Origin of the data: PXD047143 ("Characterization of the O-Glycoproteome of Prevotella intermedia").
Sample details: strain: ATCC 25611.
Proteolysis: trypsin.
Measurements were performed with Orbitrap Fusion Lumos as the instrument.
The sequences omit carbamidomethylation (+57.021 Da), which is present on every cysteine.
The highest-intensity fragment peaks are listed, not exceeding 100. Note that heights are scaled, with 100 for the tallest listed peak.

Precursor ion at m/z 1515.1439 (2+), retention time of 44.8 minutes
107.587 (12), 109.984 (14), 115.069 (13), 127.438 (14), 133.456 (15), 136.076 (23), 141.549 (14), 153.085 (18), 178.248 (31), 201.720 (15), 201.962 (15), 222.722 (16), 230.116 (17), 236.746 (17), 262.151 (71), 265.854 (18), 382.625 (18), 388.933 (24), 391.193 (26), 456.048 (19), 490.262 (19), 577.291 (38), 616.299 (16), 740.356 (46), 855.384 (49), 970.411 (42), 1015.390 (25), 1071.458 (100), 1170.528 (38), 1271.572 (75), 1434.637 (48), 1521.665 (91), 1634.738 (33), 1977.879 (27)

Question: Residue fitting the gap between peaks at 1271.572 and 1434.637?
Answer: For a gap of 163.065, the match is tyrosine (Y), with residue mass 163.063.

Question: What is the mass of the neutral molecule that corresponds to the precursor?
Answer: The neutral mass is 3028.273 Da, from (m/z − 1.00728) × 2.

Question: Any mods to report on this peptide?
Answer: The answer is no.

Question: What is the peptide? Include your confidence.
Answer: GSAYTDDNDIDNNLSYTVTDDYSVESR
Chance of being right: 99%

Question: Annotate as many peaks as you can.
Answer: 1071.458 y9; 1521.665 y13; 1271.572 y11; 262.151 y2; 855.384 y7; 1434.637 y12; 740.356 y6; 970.411 y8; 577.291 y5; 1170.528 y10; 1977.879 y17; 391.193 y3; 136.076 imm. Y; 490.262 y4

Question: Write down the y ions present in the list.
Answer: y2, y3, y4, y5, y6, y7, y8, y9, y10, y11, y12, y13 and y17.

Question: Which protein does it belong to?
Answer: Cell division protein FtsA (ftsA, A0A2M8TW97), residues 256 to 282.

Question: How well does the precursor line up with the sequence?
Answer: The calculated m/z comes out at 1515.1420, for an error of +1.3 ppm.

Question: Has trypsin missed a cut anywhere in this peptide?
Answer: The peptide contains none.